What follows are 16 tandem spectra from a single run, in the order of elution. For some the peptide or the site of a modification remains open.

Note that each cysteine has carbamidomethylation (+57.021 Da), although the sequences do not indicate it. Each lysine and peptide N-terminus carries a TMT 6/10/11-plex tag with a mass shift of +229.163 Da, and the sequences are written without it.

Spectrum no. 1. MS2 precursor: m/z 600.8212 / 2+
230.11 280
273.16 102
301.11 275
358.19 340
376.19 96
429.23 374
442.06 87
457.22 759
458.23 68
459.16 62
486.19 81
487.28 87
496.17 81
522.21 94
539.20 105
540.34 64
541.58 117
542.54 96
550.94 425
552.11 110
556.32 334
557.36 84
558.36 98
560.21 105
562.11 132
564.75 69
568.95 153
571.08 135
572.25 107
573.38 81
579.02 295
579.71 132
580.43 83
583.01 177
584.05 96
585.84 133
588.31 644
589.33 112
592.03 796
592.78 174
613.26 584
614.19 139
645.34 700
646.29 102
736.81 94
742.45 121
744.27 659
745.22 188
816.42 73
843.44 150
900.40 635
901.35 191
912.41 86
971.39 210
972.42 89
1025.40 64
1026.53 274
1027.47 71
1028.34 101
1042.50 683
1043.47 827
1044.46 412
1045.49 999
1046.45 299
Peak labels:
y4	459.16
y5	556.32
y6	613.26
y7	744.27
y8	843.44
y9	900.40
b1	301.11
b2	358.19
b3	457.22
b4	588.31
b5	645.34
b6	742.45
b8	912.41
b9	1026.53
y5-17	539.20
a1	273.16
a3	429.23
a4	560.21
p-18^2+	592.03
b3 M+1	458.23
y5 M+1	557.36
b4 M+1	589.33
y6 M+1	614.19
b5 M+1	646.29
y7 M+1	745.22
y9 M+1	901.35
b9 M+1	1027.47
Matches:
1. AGVMGPP(ox)GNR | 0.70
Measured neutral mass: 1199.628 Da

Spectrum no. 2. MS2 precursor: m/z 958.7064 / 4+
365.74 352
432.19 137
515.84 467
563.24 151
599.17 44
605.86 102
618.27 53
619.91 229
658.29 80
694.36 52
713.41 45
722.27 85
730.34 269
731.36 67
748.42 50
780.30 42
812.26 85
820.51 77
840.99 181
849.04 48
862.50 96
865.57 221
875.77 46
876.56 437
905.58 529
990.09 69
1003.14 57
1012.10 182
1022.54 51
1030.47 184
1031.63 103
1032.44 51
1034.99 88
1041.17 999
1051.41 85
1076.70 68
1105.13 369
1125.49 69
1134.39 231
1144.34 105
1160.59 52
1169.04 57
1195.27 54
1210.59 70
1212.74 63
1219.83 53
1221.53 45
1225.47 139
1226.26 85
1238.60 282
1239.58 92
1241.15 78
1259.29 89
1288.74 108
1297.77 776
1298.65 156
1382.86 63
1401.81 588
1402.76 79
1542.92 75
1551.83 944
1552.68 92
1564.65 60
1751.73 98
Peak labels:
y4	432.19
y6	618.27
y10	1030.47
y10^2+	515.84
y13^2+	658.29
y15^2+	722.27
y17^2+	820.51
y18^2+	849.04
y19^2+	905.58
y22^2+	1041.17
y23^2+	1076.70
y24^2+	1105.13
y25^2+	1169.04
y26^2+	1212.74
y27^2+	1241.15
y28^2+	1297.77
y28^3+	865.57
y30^2+	1382.86
y34^2+	1551.83
y34^3+	1034.99
y37^3+	1144.34
b5	730.34
b5^2+	365.74
b10	1125.49
b10^2+	563.24
b11	1238.60
b11^2+	619.91
b14^2+	748.42
b15^2+	812.26
b16^2+	840.99
b17	1751.73
b17^2+	876.56
b20^2+	1012.10
b24^2+	1195.27
b26^2+	1259.29
b29^2+	1401.81
b35^3+	1134.39
y28-18^2+	1288.74
b9-17	1051.41
b11-17	1221.53
b20-18^2+	1003.14
a11	1210.59
b5 M+1	731.36
y10 M+1	1031.63
b11 M+1	1239.58
Matches:
1. GDRGDP(ox)GPAGLP(ox)GSQGAP(ox)GTP(ox)GPVGAP(ox)GDAGQRGEP(ox)GSR | 0.65
Measured neutral mass: 3830.796 Da

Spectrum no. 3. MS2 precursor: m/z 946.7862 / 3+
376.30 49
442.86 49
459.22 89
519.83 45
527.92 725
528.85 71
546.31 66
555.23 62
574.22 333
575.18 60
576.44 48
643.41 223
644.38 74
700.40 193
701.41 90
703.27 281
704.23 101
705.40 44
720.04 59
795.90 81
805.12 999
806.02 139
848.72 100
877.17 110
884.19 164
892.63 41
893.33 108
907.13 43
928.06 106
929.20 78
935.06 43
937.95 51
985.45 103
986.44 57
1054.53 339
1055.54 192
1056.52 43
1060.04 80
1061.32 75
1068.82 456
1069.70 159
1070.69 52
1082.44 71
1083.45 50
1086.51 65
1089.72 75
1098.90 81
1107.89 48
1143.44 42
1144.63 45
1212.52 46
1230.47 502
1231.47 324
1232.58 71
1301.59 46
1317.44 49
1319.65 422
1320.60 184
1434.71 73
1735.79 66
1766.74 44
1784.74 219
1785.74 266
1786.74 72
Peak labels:
y1	376.30
y3	546.31
y4	643.41
y5	700.40
y7^2+	442.86
y9	1054.53
y9^2+	527.92
y13^2+	720.04
y15^2+	805.12
y16^2+	848.72
y17^2+	877.17
y21^2+	1068.82
b4	574.22
b5	703.27
b8	985.45
b9	1086.51
b10	1143.44
b11	1230.47
b17	1784.74
b17^2+	893.33
b22^2+	1098.90
y15-18^2+	795.90
y17-17	1735.79
b11-18	1212.52
b17-18	1766.74
b4 M+1	575.18
y4 M+1	644.38
y5 M+1	701.41
b5 M+1	704.23
b8 M+1	986.44
y9 M+1	1055.54
b11 M+1	1231.47
b17 M+1	1785.74
Matches:
1. GDDGEPGQTGSP(ox)GPTGEP(ox)GPSGPP(ox)GK | 0.70
Measured neutral mass: 2837.337 Da

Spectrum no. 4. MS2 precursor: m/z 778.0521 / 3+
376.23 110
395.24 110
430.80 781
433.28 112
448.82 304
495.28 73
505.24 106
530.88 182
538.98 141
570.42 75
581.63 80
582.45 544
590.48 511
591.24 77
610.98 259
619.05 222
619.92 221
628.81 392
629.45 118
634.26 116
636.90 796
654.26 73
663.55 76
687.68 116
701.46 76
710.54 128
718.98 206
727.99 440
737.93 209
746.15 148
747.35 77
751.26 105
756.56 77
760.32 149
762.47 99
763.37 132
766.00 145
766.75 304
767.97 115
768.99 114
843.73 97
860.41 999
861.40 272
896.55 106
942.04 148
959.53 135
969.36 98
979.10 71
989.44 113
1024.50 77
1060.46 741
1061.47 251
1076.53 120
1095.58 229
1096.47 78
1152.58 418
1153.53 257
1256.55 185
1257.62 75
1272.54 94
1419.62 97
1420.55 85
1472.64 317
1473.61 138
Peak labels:
y1	376.23
y2	505.24
y3	634.26
y4	763.37
y5	860.41
y5^2+	430.80
y6	989.44
y6^2+	495.28
y7	1076.53
y7^2+	538.98
y9	1272.54
y9^2+	636.90
y10^2+	687.68
y11^2+	751.26
b6	959.53
b7	1060.46
b7^2+	530.88
b9	1256.55
b9^2+	628.81
b11	1472.64
b8-18^2+	570.42
b10-18^2+	663.55
b11-18^2+	727.99
y5 M+1	861.40
b7 M+1	1061.47
b9 M+1	1257.62
b11 M+1	1473.61
Matches:
1. EVEN(deam)EQTPVSEPEEEK | 0.55
2. EVENEQ(deam)TPVSEPEEEK | 0.35
Protein: Band 4.1-like protein 2 (Epb41l2, O70318)
Species: Mus musculus
Measured neutral mass: 2331.134 Da

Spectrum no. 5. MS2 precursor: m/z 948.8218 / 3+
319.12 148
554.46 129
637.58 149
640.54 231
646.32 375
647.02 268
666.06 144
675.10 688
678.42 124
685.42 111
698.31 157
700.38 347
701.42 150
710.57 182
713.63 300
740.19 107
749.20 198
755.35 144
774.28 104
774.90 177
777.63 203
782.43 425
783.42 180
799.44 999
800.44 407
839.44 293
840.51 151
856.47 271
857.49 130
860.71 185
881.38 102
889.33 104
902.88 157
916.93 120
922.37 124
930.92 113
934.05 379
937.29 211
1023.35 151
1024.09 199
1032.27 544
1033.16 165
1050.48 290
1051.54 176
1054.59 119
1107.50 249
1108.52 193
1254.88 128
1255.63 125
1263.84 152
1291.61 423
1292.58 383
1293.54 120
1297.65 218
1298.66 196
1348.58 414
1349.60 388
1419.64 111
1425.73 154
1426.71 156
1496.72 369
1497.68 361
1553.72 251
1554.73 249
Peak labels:
y3	319.12
y7	685.42
y8	782.43
y9	839.44
y11	1050.48
y12	1107.50
y12^2+	554.46
y14	1291.61
y14^2+	646.32
y15	1348.58
y15^2+	675.10
y16	1419.64
y16^2+	710.57
y18^2+	774.28
b5	700.38
b6	799.44
b7	856.47
b9	1054.59
b12	1297.65
b14	1425.73
b15	1496.72
b15^2+	749.20
b16	1553.72
b16^2+	777.63
b22^2+	1032.27
b27^2+	1263.84
b5 M+1	701.42
y8 M+1	783.42
b6 M+1	800.44
y9 M+1	840.51
b7 M+1	857.49
y11 M+1	1051.54
y12 M+1	1108.52
y14 M+1	1292.58
b12 M+1	1298.66
y15 M+1	1349.60
b14 M+1	1426.71
b15 M+1	1497.68
b16 M+1	1554.73
Matches:
1. GENGIVGPTGSVGAAGPSGPNGPP(ox)GPVGSR | 0.35
Measured neutral mass: 2843.444 Da

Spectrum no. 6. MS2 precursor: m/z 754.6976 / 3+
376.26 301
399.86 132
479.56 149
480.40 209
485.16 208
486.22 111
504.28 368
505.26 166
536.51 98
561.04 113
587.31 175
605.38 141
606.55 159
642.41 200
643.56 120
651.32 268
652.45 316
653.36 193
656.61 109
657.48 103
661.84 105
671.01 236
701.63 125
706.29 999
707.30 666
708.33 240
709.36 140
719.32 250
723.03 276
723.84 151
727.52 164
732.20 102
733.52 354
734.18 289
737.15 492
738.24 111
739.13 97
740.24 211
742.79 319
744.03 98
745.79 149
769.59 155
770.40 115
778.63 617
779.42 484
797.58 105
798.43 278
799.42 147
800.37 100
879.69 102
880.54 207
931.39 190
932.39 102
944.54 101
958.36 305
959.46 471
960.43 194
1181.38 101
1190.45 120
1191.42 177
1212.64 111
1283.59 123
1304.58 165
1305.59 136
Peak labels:
y1	376.26
y2	504.28
y3	651.32
y4	798.43
y4^2+	399.86
y5	958.36
y10^2+	701.63
y12^2+	778.63
y15^2+	944.54
b4	605.38
b5	706.29
b8	931.39
b11	1190.45
b12^2+	652.45
b13^2+	732.20
y2 M+1	505.26
y4 M+1	799.42
b8 M+1	932.39
Matches:
1. GSCATPGAGSDICFM(ox)QK selected as M+1 | 0.99
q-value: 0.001
Protein: Plakophilin-1 (Pkp1, P97350)
Species: Mus musculus
Measured neutral mass: 2261.071 Da (M+1 peak)

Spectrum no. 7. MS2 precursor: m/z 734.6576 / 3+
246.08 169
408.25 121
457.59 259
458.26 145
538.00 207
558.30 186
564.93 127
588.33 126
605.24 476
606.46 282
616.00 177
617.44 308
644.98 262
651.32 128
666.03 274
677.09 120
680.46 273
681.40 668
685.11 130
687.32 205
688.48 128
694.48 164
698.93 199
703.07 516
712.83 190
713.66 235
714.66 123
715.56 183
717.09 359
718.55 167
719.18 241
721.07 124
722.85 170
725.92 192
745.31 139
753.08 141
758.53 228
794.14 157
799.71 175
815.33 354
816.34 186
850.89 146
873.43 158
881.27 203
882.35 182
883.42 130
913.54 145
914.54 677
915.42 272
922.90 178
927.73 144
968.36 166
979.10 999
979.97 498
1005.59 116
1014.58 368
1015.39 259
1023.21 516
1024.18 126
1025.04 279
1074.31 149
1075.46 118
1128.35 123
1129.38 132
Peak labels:
y2	246.08
y5	605.24
y7	881.27
y8	968.36
y9	1128.35
y9^2+	564.93
y10^2+	644.98
y11^2+	694.48
y12^2+	758.53
b3	558.30
b4	687.32
b5	815.33
b6	914.54
b8^2+	617.44
b14^2+	979.10
b15^2+	1014.58
b10-18^2+	725.92
b5 M+1	816.34
b6 M+1	915.42
Matches:
1. NN(deam)VEQVCCSFECQAAR | 0.50
2. N(deam)NVEQVCCSFECQAAR | 0.45
Protein: Collagen alpha-1(VI) chain (Col6a1, Q04857)
Species: Mus musculus
Measured neutral mass: 2200.951 Da

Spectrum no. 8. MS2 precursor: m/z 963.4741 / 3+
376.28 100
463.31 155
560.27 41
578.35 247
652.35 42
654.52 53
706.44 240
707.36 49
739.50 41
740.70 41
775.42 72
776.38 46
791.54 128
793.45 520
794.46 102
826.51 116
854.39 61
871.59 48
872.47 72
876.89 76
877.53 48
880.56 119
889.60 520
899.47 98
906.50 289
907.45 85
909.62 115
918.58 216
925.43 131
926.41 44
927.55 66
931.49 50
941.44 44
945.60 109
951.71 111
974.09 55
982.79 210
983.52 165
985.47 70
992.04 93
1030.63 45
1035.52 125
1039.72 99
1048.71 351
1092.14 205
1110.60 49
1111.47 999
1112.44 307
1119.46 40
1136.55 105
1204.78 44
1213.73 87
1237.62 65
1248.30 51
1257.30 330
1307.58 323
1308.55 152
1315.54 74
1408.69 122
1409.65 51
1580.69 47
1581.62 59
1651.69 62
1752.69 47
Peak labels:
y1	376.28
y2	463.31
y3	578.35
y4	706.44
y5	793.45
y6	906.50
y7	1035.52
y8	1136.55
y9	1237.62
y13^2+	791.54
y15^2+	889.60
b4	652.35
b5	739.50
b7	925.43
b9	1111.47
b11	1307.58
b12	1408.69
b14	1580.69
b15	1651.69
b15^2+	826.51
b16	1752.69
b16^2+	876.89
b17^2+	927.55
b18^2+	992.04
b19^2+	1048.71
b20^2+	1092.14
b22^2+	1213.73
b23^2+	1257.30
y3-18	560.27
y5-18	775.42
y15-18^2+	880.56
b17-18^2+	918.58
b19-18^2+	1039.72
b22-18^2+	1204.78
b23-18^2+	1248.30
y4 M+1	707.36
y5 M+1	794.46
b7 M+1	926.41
b9 M+1	1112.44
b11 M+1	1308.55
b12 M+1	1409.65
Matches:
1. ATYSSGEGEPVTGDATTELSQDSK | 0.99
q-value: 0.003
Protein: Collagen alpha-1(XII) chain (Col12a1, Q60847)
Species: Mus musculus
Measured neutral mass: 2887.400 Da

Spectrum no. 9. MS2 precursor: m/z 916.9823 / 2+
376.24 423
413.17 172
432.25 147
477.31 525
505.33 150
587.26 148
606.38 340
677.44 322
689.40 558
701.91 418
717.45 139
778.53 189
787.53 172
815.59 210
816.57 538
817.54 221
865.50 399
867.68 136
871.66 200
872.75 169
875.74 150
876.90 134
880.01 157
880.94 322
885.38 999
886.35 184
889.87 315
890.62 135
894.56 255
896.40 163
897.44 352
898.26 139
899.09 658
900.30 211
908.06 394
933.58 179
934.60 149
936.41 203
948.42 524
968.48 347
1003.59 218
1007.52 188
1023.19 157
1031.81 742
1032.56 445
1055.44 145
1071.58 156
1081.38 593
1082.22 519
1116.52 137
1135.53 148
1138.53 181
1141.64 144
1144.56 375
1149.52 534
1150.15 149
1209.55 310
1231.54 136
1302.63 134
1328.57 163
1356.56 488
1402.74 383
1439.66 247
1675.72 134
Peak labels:
y1	376.24
y2	477.31
y4	689.40
y6	885.38
y8	1071.58
y9	1231.54
y10	1302.63
b1	432.25
b6	948.42
b8	1144.56
b10	1356.56
b11-18	1439.66
a8	1116.52
p-18^2+	908.06
y6 M+1	886.35
Matches:
1. W(ox)VACGEPVPDTK | 0.90
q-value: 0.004
Protein: Titin (Ttn, A2ASS6)
Species: Mus musculus
Measured neutral mass: 1831.950 Da

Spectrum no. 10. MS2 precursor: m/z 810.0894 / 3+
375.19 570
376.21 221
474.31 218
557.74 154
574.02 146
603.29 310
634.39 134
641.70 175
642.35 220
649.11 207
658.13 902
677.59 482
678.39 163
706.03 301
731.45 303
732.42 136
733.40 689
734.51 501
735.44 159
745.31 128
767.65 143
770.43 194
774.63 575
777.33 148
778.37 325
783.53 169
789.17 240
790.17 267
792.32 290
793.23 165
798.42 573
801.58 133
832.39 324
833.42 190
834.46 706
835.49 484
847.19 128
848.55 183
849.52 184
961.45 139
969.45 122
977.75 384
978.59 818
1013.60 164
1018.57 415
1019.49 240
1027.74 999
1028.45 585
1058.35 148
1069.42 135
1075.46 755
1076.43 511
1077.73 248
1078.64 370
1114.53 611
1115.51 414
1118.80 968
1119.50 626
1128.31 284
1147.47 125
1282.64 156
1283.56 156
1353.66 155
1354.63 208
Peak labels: -
Matches: no confident match
Measured neutral mass: 2427.246 Da

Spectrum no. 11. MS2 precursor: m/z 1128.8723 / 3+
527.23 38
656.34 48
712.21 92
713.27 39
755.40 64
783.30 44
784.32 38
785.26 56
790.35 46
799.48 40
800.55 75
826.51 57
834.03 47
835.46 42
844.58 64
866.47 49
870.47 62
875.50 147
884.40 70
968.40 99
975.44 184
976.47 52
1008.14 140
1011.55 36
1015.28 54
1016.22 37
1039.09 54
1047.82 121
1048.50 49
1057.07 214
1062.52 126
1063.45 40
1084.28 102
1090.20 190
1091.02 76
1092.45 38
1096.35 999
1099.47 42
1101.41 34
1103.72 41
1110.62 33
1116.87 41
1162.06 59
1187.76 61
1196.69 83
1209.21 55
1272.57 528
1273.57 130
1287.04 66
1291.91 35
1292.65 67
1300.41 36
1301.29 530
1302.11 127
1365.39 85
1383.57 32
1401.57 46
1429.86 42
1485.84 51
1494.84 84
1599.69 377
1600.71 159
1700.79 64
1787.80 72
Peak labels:
y9	975.44
y10	1062.52
y12	1272.57
y13	1401.57
y15	1599.69
y15^2+	800.55
y16	1700.79
y17	1787.80
y24^2+	1209.21
b6	968.40
b13^2+	799.48
b18^2+	1057.07
b20^2+	1162.06
b4-98	656.34
b5-98	755.40
b6-98	870.47
b15-98^2+	844.58
b15-18^2+	884.40
b18-98^2+	1008.14
b18-18^2+	1047.82
b21-18^2+	1196.69
p-98^3+	1096.35
y9 M+1	976.47
y10 M+1	1063.45
y12 M+1	1273.57
y15 M+1	1600.71
Matches:
1. RS(ph)NSVDTGPSSSLSTPTEPLSPTSSLGEER | 0.40
2. RSNS(ph)VDTGPSSSLSTPTEPLSPTSSLGEER | 0.35
Measured neutral mass: 3383.595 Da

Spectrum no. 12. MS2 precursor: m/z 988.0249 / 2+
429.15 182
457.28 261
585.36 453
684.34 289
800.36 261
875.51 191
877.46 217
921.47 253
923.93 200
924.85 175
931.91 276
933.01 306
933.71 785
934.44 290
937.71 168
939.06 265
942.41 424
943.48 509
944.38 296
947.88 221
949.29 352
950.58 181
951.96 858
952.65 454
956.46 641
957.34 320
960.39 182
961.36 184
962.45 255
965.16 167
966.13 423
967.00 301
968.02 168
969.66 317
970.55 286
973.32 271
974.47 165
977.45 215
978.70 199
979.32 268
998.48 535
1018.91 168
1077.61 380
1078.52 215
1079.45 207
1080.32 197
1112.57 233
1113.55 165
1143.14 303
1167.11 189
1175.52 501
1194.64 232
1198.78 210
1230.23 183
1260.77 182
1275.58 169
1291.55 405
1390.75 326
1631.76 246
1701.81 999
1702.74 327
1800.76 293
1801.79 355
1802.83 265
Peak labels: -
Matches: unassigned
Measured neutral mass: 1974.035 Da

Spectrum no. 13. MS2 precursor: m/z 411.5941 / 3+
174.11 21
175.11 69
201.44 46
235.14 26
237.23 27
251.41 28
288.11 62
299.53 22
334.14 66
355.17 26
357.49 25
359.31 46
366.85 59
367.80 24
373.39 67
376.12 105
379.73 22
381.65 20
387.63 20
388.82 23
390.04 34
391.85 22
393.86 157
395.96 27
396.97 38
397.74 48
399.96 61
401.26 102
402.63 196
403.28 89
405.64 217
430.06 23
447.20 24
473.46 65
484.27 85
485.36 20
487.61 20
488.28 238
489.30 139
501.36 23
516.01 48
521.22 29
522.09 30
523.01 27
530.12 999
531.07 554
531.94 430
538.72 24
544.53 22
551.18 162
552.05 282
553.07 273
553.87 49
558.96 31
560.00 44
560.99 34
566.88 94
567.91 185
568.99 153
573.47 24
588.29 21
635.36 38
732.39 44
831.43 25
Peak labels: -
Matches: unknown
Measured neutral mass: 1231.760 Da

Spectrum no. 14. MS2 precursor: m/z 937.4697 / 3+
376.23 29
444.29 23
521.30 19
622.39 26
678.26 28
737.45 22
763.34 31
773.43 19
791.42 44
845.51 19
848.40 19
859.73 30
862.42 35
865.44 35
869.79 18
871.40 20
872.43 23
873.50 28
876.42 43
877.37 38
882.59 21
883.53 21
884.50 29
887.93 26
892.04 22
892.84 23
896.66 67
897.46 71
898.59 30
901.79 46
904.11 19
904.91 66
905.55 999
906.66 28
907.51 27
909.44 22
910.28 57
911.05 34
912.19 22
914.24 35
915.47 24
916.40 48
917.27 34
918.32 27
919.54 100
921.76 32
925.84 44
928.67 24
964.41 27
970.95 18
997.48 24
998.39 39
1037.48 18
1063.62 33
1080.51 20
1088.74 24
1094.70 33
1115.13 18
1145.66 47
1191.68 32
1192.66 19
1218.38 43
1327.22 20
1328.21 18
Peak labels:
y1	376.23
y3	622.39
y4	737.45
y5	897.46
y17^2+	1145.66
b2	521.30
b5	865.44
b7	1063.62
b8	1191.68
b4-17	791.42
y5 M+1	898.59
b8 M+1	1192.66
Matches:
1. QYPW(kyn)GVVQVENENHCDFVK | 0.40
Measured neutral mass: 2809.387 Da

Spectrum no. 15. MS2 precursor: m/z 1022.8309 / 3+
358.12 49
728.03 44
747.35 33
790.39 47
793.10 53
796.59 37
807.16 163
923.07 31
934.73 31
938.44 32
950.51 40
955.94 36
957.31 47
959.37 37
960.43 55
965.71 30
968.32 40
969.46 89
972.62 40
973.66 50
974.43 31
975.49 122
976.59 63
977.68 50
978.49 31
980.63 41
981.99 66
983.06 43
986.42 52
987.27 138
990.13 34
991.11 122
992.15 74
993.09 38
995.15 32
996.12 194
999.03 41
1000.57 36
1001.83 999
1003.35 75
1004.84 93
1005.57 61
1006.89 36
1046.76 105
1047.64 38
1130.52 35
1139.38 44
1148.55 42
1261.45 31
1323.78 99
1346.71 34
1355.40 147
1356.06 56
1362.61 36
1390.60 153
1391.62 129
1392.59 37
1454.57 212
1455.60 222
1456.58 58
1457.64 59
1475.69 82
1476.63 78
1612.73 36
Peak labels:
y6	790.39
y11	1454.57
y12^2+	796.59
y16^2+	960.43
y18^2+	1046.76
y23^2+	1355.40
b1	358.12
b4	747.35
b6	975.49
b10	1261.45
b11	1362.61
b12	1475.69
b13	1612.73
b13^2+	807.16
b22^2+	1390.60
y17-18^2+	1001.83
b6 M+1	976.59
y11 M+1	1455.60
b12 M+1	1476.63
Matches:
1. QPEYLDATGGTLHPYQM(ox)EGLNW(diox)LR | 0.60
2. QPEYLDATGGTLHP(ox)YQMEGLNW(diox)LR | 0.20
Protein: Chromodomain-helicase-DNA-binding protein 4 (Chd4, Q6PDQ2)
Species: Mus musculus
Measured neutral mass: 3065.471 Da

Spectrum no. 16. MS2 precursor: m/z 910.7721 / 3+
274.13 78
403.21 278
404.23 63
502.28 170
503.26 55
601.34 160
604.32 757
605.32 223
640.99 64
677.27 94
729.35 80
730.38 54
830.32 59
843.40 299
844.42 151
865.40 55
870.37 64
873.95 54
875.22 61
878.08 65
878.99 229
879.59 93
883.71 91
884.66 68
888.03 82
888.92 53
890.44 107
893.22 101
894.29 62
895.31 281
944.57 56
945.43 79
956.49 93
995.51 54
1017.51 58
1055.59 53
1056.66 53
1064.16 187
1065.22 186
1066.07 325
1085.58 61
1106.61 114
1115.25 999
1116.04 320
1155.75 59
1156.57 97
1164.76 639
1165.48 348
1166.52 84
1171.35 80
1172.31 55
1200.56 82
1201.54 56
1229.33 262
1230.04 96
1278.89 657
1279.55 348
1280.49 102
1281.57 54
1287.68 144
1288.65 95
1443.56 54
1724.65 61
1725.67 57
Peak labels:
y2	274.13
y3	403.21
y4	502.28
y5	601.34
y6	729.35
y7	843.40
y8	956.49
y9	1085.58
y10	1200.56
y11	1287.68
y18^2+	1064.16
b4	604.32
b7	995.51
b9	1165.48
b11	1443.56
b14^2+	888.03
b15^2+	944.57
b18^2+	1115.25
b19^2+	1164.76
b20^2+	1229.33
b21^2+	1278.89
b14-18^2+	878.99
b19-18^2+	1155.75
y3 M+1	404.23
y4 M+1	503.26
b4 M+1	605.32
y7 M+1	844.42
b9 M+1	1166.52
y10 M+1	1201.54
y11 M+1	1288.65
Matches:
1. AM(ox)GVPMM(diox)GLDYSDEINQVVEVR | 0.45
2. AM(ox)GVPM(diox)MGLDYSDEINQVVEVR | 0.40
Protein: Pregnancy zone protein (Pzp, Q61838)
Species: Mus musculus
Measured neutral mass: 2729.294 Da

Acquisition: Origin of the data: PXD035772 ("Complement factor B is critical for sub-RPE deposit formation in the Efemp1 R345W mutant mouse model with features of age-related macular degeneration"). Sample from Mus musculus. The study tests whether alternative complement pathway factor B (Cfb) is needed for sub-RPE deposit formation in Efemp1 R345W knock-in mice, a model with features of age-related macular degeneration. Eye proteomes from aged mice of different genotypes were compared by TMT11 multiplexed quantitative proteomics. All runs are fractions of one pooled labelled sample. Digest: trypsin. The mass spectrometer used was Orbitrap Fusion Lumos, with CID as the fragmentation method. Fragment masses are of low resolution, good to about 0.5 m/z.